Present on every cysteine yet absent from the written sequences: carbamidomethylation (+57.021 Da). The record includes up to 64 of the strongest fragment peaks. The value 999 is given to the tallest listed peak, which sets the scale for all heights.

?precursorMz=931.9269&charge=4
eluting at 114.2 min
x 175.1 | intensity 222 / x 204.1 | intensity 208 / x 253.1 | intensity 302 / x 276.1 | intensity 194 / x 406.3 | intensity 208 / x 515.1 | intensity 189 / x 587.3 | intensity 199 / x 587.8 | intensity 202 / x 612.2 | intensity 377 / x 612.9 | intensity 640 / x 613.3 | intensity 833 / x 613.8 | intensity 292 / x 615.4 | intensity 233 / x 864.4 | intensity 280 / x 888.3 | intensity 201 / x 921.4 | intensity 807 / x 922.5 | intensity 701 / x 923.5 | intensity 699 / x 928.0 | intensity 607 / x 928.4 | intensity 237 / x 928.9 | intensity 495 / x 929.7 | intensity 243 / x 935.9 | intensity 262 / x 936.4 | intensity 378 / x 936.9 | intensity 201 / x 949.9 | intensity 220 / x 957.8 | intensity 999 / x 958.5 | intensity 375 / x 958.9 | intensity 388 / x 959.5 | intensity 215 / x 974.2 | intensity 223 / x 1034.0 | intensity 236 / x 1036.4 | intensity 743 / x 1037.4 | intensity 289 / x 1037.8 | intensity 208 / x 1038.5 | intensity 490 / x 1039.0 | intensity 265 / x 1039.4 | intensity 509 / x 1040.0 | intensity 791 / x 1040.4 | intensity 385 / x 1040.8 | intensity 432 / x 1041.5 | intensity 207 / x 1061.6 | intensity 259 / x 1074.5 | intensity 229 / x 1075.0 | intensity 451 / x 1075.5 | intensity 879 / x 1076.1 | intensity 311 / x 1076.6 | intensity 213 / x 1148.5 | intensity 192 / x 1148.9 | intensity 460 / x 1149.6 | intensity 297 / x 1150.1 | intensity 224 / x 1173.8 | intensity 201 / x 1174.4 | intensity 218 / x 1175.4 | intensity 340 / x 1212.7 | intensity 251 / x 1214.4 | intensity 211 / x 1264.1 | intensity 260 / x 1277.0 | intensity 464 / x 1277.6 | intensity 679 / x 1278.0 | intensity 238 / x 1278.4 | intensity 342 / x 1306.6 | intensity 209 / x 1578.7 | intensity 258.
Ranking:
* GLLGRDIRVEDCCLNAAYAFQEHDGGLCQACR [fairly confident, 90%]
Molecular formula: C153H242N50O51S4
Precursor mass error: +0.6 ppm
Intensity explained: 26%
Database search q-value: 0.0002
Protein match: Properdin (Cfp, P11680)
Protein's organism: Mus musculus
Neutral mass: 3723.678 Da
Order not shown by the fragments: G1-D6, I7-D11, C12-A17, F20-E22, G26-Q29, A30-C31
Peaks accounted for:
x 175.1 | intensity 222 | id y1 / x 204.1 | intensity 208 | id ? / x 253.1 | intensity 302 | id ? / x 276.1 | intensity 194 | id ? / x 406.3 | intensity 208 | id y3 / x 515.1 | intensity 189 | id ? / x 587.3 | intensity 199 | id y10++ / x 587.8 | intensity 202 | id ? / x 612.2 | intensity 377 | id b6 / x 612.9 | intensity 640 | id ? / x 613.3 | intensity 833 | id b11++ / x 613.8 | intensity 292 | id ? / x 615.4 | intensity 233 | id ? / x 864.4 | intensity 280 | id y7 / x 888.3 | intensity 201 | id ? / x 921.4 | intensity 807 | id y8 / x 922.5 | intensity 701 | id ? / x 923.5 | intensity 699 | id ? / x 928.0 | intensity 607 | id ? / x 928.4 | intensity 237 | id ? / x 928.9 | intensity 495 | id ? / x 929.7 | intensity 243 | id ? / x 935.9 | intensity 262 | id ? / x 936.4 | intensity 378 | id ? / x 936.9 | intensity 201 | id ? / x 949.9 | intensity 220 | id ? / x 957.8 | intensity 999 | id b17++ / x 958.5 | intensity 375 | id ? / x 958.9 | intensity 388 | id ? / x 959.5 | intensity 215 | id ? / x 974.2 | intensity 223 | id ? / x 1034.0 | intensity 236 | id ? / x 1036.4 | intensity 743 | id y9 / x 1037.4 | intensity 289 | id y9 M+1 / x 1037.8 | intensity 208 | id ? / x 1038.5 | intensity 490 | id ? / x 1039.0 | intensity 265 | id ? / x 1039.4 | intensity 509 | id b18++ / x 1040.0 | intensity 791 | id ? / x 1040.4 | intensity 385 | id ? / x 1040.8 | intensity 432 | id ? / x 1041.5 | intensity 207 | id ? / x 1061.6 | intensity 259 | id ? / x 1074.5 | intensity 229 | id b19++ / x 1075.0 | intensity 451 | id ? / x 1075.5 | intensity 879 | id ? / x 1076.1 | intensity 311 | id ? / x 1076.6 | intensity 213 | id ? / x 1148.5 | intensity 192 | id ? / x 1148.9 | intensity 460 | id ? / x 1149.6 | intensity 297 | id ? / x 1150.1 | intensity 224 | id ? / x 1173.8 | intensity 201 | id ? / x 1174.4 | intensity 218 | id ? / x 1175.4 | intensity 340 | id ? / x 1212.7 | intensity 251 | id ? / x 1214.4 | intensity 211 | id ? / x 1264.1 | intensity 260 | id ? / x 1277.0 | intensity 464 | id b22++ / x 1277.6 | intensity 679 | id ? / x 1278.0 | intensity 238 | id ? / x 1278.4 | intensity 342 | id ? / x 1306.6 | intensity 209 | id ? / x 1578.7 | intensity 258 | id ?.

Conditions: Sample: Mus musculus. Protease: trypsin. Expect fragment mass errors of up to 0.5 m/z.